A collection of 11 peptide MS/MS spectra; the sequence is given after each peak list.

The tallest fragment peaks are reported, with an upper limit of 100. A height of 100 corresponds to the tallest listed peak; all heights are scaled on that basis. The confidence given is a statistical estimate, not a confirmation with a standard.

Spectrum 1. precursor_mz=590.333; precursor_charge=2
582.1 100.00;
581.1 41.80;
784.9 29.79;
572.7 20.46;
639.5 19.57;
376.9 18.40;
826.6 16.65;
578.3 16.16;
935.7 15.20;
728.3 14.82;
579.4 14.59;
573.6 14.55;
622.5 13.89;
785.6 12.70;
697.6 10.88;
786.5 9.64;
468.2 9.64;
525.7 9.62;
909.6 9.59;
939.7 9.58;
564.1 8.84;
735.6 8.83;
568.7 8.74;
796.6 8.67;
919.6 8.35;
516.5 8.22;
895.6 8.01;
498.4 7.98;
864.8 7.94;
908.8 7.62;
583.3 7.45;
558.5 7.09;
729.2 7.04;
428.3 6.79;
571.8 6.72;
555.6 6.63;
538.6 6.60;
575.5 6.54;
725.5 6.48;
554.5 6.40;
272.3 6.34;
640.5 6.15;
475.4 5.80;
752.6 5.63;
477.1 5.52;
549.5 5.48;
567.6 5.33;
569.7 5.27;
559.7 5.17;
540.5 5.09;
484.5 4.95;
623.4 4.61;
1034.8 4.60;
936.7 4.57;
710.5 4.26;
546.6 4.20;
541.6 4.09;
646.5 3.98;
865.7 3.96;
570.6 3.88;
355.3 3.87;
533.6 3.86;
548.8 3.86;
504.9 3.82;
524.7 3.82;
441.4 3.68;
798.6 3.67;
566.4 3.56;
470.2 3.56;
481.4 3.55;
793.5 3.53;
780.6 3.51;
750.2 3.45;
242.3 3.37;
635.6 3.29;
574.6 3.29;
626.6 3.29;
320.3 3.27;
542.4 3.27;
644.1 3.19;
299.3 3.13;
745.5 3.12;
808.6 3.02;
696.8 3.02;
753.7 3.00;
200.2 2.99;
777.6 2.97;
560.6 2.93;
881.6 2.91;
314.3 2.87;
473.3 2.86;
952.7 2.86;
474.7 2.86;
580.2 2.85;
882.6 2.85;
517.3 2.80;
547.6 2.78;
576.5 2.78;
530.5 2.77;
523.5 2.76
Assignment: NLAELPNRPR
Certainty: confident
Molecular formula: C50H86N18O15 | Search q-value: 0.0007
Assignments:
581.1,p-H2O^2+
639.5,y5
376.9,y6^2+
735.6,y6-NH3 or b7-NH3
272.3,y2
640.5,y5 iso1
299.3,b3
200.2,a2

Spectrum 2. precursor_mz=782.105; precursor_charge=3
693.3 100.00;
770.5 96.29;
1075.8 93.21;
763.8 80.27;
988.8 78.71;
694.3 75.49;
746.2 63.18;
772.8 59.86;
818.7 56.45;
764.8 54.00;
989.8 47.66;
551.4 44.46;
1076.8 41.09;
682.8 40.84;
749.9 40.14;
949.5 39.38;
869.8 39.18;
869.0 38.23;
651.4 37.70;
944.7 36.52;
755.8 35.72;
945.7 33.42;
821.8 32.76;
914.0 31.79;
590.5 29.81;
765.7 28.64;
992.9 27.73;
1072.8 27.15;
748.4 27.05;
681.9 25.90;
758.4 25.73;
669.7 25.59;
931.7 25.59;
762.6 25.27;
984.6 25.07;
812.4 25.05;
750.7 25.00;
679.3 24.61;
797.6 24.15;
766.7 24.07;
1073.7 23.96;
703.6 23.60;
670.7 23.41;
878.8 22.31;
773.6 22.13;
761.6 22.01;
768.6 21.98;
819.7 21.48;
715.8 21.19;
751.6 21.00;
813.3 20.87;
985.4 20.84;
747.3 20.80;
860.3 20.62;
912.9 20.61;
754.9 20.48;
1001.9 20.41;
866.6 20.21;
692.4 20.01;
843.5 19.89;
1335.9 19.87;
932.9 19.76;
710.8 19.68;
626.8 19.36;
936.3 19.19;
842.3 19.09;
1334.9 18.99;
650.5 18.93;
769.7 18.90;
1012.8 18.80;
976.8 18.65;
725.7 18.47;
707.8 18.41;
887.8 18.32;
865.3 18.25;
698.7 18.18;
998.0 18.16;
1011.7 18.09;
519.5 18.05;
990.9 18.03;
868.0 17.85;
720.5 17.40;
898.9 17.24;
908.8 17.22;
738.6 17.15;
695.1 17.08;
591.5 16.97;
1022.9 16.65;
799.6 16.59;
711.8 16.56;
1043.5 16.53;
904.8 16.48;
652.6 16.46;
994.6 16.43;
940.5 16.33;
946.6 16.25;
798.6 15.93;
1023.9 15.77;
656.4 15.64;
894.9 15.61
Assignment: EKGIELLQGTTVSGLDIAASTLK
Certainty: confident
Molecular formula: C102H178N26O36 | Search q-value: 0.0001
Assignments:
1075.8,y11
988.8,y10
818.7,y8
989.8,y10 iso1
1076.8,y11 iso1
949.5,b19^2+
821.8,b16^2+
914.0,b18^2+
590.5,y6
992.9,b20^2+
931.7,y9
679.3,b13^2+
703.6,y7
819.7,y8 iso1
707.8,b14^2+
519.5,y5
894.9,y18^2+

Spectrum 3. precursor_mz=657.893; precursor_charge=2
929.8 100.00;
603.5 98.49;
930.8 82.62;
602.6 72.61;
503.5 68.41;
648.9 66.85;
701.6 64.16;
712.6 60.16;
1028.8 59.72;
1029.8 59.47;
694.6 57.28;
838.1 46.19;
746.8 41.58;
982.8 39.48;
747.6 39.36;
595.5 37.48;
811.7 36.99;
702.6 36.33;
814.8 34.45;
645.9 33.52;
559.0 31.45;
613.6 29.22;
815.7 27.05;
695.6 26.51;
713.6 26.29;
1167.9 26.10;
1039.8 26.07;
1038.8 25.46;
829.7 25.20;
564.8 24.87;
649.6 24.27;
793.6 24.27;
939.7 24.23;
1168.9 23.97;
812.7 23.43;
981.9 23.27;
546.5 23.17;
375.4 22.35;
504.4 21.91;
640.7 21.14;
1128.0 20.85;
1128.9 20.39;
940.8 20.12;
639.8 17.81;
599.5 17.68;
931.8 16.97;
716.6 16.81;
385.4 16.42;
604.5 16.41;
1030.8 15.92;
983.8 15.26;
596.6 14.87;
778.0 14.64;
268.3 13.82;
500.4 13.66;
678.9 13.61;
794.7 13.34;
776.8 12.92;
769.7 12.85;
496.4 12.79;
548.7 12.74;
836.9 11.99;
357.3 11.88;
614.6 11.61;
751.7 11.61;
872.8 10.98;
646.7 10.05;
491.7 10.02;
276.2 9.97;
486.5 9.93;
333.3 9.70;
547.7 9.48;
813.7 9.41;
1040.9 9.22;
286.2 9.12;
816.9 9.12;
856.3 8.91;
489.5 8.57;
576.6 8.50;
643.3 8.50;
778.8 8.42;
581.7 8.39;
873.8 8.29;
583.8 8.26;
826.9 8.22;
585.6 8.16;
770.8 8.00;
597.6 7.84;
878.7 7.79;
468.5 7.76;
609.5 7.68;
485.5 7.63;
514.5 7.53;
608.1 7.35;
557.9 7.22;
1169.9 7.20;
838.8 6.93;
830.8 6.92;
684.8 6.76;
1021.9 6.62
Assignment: SVVSIILGGGVGTR
Certainty: confident
Molecular formula: C57H103N17O18 | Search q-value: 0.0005
Assignments:
603.5,y7
648.9,p-H2O^2+
712.6,b7
1029.8,y11
694.6,b7-H2O
982.8,b11
695.6,b7-H2O iso1
713.6,b7 iso1
1039.8,b12
829.7,y9
546.5,y6
599.5,b6
716.6,y8
604.5,y7 iso1
1030.8,y11 iso1
983.8,b11 iso1
268.3,b3-H2O
769.7,b8
751.7,b8-H2O
276.2,y2
486.5,b5
333.3,y3
1040.9,b12 iso1
286.2,b3
489.5,y5
826.9,b9
770.8,b8 iso1
468.5,b5-H2O
830.8,y9 iso1
684.8,a7
1021.9,b12-H2O

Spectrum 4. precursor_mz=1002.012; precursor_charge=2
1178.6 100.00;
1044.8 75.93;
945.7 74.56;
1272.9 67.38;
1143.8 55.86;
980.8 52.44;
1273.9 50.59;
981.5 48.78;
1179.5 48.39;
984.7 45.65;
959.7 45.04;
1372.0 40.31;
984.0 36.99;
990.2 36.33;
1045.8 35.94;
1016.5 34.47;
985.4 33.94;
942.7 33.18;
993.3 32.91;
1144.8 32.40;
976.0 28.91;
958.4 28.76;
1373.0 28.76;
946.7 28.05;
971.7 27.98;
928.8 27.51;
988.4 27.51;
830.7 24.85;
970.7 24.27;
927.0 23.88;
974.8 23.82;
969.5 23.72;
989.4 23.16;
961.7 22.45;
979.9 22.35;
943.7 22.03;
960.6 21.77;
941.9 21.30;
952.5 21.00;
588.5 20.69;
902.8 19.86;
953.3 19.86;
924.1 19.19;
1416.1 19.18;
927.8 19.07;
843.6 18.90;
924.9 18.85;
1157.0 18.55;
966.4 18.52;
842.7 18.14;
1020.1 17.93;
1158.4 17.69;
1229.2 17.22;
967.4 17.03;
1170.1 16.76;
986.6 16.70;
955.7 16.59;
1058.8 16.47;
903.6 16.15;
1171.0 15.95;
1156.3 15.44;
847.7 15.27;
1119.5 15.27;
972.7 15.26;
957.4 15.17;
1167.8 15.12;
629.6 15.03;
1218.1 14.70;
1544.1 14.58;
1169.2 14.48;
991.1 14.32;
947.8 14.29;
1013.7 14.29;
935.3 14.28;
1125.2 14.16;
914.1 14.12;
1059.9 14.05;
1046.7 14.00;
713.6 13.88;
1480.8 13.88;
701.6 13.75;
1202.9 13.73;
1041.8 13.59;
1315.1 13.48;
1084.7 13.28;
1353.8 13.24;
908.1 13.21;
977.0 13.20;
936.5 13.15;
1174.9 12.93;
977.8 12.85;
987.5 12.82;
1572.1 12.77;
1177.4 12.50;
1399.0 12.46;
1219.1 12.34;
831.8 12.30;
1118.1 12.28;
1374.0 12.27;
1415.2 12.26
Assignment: QTMASLVEVVDELQQQGK
Certainty: confident
Molecular formula: C84H143N23O31S | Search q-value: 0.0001
Assignments:
1044.8,y9
945.7,y8
1272.9,y11
1143.8,y10
1273.9,y11 iso1
959.7,b9
1372.0,y12
1045.8,y9 iso1
942.7,b9-NH3
993.3,p-H2O^2+
1144.8,y10 iso1
1373.0,y12 iso1
946.7,y8 iso1
830.7,y7
943.7,b9-NH3 iso1
960.6,b9 iso1
588.5,y5
843.6,b8-NH3
842.7,b8-H2O
1058.8,b10
1059.9,b10 iso1
713.6,b7-H2O
701.6,y6
1041.8,b10-NH3
1572.1,y14
831.8,y7 iso1

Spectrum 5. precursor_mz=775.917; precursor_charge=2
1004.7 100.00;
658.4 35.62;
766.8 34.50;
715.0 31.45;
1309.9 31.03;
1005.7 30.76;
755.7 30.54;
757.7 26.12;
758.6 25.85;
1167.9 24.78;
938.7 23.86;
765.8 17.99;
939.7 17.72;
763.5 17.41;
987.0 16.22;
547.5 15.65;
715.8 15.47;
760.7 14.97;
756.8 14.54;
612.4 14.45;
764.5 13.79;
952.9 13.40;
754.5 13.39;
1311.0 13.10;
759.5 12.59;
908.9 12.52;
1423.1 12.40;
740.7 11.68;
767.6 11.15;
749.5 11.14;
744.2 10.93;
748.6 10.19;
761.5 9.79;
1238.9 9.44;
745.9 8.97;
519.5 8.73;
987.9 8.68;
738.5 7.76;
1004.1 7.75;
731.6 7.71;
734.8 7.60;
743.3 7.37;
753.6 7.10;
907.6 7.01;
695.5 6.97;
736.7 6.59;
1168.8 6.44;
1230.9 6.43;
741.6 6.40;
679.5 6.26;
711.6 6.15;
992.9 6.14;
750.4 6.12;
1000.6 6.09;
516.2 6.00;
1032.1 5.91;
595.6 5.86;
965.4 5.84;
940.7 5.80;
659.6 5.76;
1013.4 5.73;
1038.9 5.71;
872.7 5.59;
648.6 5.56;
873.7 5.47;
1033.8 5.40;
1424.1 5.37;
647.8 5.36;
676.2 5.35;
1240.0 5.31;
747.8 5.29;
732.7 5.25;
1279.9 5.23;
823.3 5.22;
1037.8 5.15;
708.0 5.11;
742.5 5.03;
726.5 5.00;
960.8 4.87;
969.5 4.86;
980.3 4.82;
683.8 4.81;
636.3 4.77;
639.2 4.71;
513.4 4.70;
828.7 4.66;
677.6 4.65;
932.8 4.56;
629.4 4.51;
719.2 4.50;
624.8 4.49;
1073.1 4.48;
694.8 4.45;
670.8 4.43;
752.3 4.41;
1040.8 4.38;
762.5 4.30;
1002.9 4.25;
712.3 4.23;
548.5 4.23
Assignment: KLAAYPATWVESSK
Certainty: confident
Molecular formula: C72H111N17O21 | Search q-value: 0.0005
Assignments:
1004.7,y9
766.8,p-H2O^2+
1309.9,y12
1005.7,y9 iso1
1167.9,y10
547.5,b5
1311.0,y12 iso1
1423.1,y13
1238.9,y11
519.5,a5
907.6,y8
1168.8,y10 iso1
1230.9,b11
1424.1,y13 iso1
1240.0,y11 iso1
1002.9,b9
548.5,b5 iso1

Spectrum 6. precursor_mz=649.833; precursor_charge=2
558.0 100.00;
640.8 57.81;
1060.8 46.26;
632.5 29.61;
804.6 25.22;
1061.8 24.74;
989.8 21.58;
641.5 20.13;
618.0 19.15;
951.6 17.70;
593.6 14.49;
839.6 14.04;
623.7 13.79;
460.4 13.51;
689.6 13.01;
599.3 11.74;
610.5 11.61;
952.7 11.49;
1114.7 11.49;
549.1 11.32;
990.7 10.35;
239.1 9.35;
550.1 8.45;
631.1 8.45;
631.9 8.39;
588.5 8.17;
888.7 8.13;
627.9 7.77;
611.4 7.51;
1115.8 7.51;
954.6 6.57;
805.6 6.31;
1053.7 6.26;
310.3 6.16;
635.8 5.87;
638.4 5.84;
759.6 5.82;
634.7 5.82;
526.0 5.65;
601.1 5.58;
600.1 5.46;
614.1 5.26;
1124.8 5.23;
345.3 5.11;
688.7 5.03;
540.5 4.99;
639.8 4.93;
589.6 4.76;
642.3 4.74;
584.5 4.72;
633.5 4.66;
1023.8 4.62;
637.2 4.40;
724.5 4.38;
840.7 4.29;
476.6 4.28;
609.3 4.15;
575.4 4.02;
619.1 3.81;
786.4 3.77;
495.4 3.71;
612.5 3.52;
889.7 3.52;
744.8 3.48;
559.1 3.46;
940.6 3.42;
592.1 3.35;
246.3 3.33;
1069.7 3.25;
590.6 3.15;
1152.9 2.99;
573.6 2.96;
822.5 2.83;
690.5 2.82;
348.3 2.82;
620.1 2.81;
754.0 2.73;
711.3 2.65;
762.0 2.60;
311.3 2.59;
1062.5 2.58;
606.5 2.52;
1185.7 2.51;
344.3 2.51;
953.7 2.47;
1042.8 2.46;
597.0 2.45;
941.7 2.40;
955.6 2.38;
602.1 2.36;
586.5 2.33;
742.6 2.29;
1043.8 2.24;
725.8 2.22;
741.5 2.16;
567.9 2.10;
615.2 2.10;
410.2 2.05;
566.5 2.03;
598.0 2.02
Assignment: THATEALDLAEK
Certainty: confident
Molecular formula: C55H91N15O21 | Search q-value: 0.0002
Assignments:
640.8,p-H2O^2+
1060.8,y10
1061.8,y10 iso1
989.8,y9
593.6,b6-H2O
839.6,b8
460.4,y4
599.3,y11^2+
990.7,y9 iso1
239.1,b2
888.7,y8
310.3,b3
759.6,y7
688.7,y6
540.5,b5
724.5,b7
840.7,b8 iso1
575.4,y5
889.7,y8 iso1
1042.8,y10-H2O
742.6,y7-NH3

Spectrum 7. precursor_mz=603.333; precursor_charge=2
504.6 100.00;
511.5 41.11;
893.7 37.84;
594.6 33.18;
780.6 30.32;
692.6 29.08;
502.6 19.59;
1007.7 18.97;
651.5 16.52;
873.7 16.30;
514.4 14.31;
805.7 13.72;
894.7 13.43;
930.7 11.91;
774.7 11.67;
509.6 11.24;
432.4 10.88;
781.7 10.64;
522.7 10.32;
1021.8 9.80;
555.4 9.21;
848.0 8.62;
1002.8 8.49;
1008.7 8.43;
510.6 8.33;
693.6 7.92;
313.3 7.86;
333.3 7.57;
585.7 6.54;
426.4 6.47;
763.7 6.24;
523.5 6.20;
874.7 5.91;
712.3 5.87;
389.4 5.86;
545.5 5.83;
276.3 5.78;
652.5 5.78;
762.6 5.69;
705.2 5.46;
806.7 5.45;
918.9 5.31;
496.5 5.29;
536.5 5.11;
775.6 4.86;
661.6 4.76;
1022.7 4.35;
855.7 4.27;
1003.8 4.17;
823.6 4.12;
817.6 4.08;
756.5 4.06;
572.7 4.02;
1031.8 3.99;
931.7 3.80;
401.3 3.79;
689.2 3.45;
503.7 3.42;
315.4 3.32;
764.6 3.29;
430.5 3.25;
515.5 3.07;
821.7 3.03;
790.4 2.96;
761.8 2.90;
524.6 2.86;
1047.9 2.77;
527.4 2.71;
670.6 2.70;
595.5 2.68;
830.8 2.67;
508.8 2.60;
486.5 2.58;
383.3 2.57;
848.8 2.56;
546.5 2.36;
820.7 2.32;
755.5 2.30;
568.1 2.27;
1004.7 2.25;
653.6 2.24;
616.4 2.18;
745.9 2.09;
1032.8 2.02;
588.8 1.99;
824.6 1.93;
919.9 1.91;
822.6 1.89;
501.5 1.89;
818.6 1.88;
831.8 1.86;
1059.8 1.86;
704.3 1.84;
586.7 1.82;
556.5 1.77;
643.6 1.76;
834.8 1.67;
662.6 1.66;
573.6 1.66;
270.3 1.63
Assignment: ALQLEDFLTR
Certainty: confident
Molecular formula: C54H88N14O17 | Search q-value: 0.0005
Assignments:
511.5,y8^2+
893.7,y7
594.6,p-H2O^2+
780.6,y6
502.6,y8-H2O^2+
651.5,y5
894.7,y7 iso1
930.7,b8
781.7,y6 iso1
1021.8,y8
555.4,b5
313.3,b3
426.4,b4
389.4,y3
276.3,y2
762.6,y6-H2O
536.5,y4
1022.7,y8 iso1
817.6,b7
1031.8,b9
931.7,b8 iso1
670.6,b6
1032.8,b9 iso1
818.6,b7 iso1
556.5,b5 iso1

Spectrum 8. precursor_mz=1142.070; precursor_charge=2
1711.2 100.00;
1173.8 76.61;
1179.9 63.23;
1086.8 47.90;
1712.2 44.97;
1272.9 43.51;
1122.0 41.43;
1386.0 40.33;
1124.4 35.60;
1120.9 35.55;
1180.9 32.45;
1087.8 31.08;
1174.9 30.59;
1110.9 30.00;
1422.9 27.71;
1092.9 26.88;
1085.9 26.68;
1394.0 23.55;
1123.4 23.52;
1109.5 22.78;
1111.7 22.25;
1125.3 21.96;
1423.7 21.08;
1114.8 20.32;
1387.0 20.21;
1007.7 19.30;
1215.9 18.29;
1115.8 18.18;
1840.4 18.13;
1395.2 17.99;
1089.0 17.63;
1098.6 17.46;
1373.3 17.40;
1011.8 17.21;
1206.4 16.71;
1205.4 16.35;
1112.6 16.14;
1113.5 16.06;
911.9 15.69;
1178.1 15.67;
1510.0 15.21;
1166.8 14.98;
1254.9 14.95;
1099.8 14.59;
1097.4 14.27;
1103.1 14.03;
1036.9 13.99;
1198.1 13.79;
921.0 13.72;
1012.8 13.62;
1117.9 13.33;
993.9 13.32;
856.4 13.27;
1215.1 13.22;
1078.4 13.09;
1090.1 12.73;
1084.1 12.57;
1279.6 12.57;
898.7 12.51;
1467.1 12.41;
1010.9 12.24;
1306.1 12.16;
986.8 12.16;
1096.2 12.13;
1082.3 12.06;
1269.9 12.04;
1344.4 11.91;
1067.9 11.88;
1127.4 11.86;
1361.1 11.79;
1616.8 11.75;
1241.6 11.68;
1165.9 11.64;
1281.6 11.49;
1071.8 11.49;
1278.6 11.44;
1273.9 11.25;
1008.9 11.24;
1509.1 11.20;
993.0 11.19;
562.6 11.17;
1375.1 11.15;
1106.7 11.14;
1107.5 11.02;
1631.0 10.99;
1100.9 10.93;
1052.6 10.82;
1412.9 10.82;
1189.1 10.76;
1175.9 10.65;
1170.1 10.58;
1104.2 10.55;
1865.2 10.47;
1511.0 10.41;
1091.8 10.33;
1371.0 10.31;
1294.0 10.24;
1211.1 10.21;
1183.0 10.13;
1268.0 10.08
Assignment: STALAEPEVLVSGNDFYAFPR
Certainty: confident
Molecular formula: C104H155N25O33 | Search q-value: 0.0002
Assignments:
1711.2,y15
1173.8,y10
1179.9,b12-H2O
1086.8,y9
1712.2,y15 iso1
1272.9,y11
1386.0,y12
1180.9,b12-H2O iso1
1087.8,y9 iso1
1174.9,y10 iso1
1110.9,b11
1092.9,b11-H2O
1111.7,b11 iso1
1387.0,y12 iso1
1011.8,b10
1254.9,b13
856.4,y15^2+
898.7,b9
1273.9,y11 iso1
1631.0,b16
1865.2,b18

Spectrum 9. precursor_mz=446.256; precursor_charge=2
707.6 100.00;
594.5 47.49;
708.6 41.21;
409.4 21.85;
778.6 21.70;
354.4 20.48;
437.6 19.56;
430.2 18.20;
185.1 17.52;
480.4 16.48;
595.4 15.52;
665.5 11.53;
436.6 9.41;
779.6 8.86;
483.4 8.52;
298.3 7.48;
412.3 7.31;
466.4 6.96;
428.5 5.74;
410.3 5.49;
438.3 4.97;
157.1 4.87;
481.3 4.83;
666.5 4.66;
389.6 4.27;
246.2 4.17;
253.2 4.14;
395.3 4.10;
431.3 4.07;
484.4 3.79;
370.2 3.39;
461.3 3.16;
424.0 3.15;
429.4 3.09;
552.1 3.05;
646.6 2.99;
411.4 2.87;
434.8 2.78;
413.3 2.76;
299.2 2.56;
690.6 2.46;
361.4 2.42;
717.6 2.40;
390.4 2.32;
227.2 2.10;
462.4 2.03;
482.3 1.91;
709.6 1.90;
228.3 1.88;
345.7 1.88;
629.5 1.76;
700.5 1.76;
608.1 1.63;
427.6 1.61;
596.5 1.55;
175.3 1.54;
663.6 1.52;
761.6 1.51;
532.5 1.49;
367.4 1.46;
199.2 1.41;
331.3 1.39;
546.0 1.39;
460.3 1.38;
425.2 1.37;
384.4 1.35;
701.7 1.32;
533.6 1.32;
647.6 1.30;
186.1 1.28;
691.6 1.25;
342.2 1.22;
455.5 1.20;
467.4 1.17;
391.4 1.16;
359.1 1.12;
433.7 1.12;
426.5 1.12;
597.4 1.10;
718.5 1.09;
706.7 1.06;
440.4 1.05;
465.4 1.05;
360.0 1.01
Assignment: IALNAYAR
Certainty: confident
Molecular formula: C40H66N12O11 | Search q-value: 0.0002
Assignments:
707.6,y6
594.5,y5
708.6,y6 iso1
409.4,y3
778.6,y7
354.4,y6^2+
437.6,p-H2O^2+
185.1,b2
480.4,y4
595.4,y5 iso1
779.6,y7 iso1
483.4,b5
298.3,b3
412.3,b4
466.4,b5-NH3
410.3,y3 iso1
481.3,y4 iso1
246.2,y2
395.3,b4-NH3
484.4,b5 iso1
646.6,b6
413.3,b4 iso1
717.6,b7
647.6,b6 iso1
467.4,b5-NH3 iso1
718.5,b7 iso1

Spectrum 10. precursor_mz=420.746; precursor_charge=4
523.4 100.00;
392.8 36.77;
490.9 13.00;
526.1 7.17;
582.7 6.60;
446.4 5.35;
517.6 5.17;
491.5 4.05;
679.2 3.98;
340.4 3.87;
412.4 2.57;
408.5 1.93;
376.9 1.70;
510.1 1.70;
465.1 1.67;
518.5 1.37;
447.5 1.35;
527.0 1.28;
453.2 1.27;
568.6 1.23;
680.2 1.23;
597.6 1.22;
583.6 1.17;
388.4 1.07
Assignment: IPLYQHIANLAGNKK
Certainty: confident
Molecular formula: C77H126N22O20 | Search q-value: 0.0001
Assignments:
523.4,y14^3+
490.9,y13^3+
526.1,b9^2+
446.4,y4
679.2,y12^2+
447.5,y4 iso1

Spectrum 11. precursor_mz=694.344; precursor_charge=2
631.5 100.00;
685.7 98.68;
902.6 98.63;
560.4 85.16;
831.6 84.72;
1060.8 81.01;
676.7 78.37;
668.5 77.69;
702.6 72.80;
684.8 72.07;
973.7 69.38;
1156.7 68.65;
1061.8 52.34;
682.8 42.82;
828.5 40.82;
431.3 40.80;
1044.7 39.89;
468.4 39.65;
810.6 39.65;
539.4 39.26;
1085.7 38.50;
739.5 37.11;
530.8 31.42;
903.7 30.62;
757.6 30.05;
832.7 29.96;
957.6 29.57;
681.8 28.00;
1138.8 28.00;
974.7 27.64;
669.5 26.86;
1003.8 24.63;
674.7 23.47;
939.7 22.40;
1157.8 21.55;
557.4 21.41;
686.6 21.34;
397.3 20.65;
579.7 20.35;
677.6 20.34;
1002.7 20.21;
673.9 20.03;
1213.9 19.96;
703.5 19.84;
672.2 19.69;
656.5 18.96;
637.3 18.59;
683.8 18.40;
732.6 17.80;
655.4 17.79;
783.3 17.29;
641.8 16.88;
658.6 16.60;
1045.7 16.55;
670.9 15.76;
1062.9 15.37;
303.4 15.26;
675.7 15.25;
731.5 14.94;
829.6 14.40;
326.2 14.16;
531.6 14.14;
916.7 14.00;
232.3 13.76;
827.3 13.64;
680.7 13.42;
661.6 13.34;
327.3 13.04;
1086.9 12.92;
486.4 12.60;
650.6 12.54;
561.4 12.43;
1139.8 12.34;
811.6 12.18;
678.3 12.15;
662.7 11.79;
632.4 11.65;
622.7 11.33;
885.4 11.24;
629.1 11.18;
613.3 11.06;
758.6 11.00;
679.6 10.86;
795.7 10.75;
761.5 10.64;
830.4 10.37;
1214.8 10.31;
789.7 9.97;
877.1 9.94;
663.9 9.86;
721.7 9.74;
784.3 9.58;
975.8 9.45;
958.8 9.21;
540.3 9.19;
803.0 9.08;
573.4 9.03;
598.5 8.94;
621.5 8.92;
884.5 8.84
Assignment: ETIAAAEAAEQAGR
Certainty: confident
Molecular formula: C56H94N18O23 | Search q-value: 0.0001
Assignments:
631.5,y6
685.7,p-H2O^2+
902.6,y9
560.4,y5
831.6,y8
668.5,b7-H2O
702.6,y7
973.7,y10
1156.7,b12
828.5,b9
431.3,y4
1044.7,y11
468.4,b5-H2O
539.4,b6-H2O
1085.7,b11
903.7,y9 iso1
757.6,b8
832.7,y8 iso1
957.6,b10
974.7,y10 iso1
669.5,b7-H2O iso1
939.7,b10-H2O
1157.8,y12
557.4,b6
397.3,b4-H2O
579.7,y12^2+
703.5,y7 iso1
1045.7,y11 iso1
303.4,y3
829.6,b9 iso1
232.3,y2
1086.9,b11 iso1
486.4,b5
561.4,y5 iso1
632.4,y6 iso1
758.6,b8 iso1
958.8,b10 iso1
540.3,b6-H2O iso1

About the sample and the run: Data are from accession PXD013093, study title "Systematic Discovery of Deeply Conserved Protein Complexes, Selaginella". Sample: Selaginella moellendorffii. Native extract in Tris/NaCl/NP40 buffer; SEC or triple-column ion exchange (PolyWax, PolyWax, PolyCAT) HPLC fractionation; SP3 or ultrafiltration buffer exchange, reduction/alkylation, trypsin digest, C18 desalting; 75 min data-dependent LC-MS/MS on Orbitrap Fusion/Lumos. Proteins were subjected to digestion with trypsin. For these measurements the instrument was Orbitrap Fusion Lumos. Fragment m/z values are accurate only to about 0.5.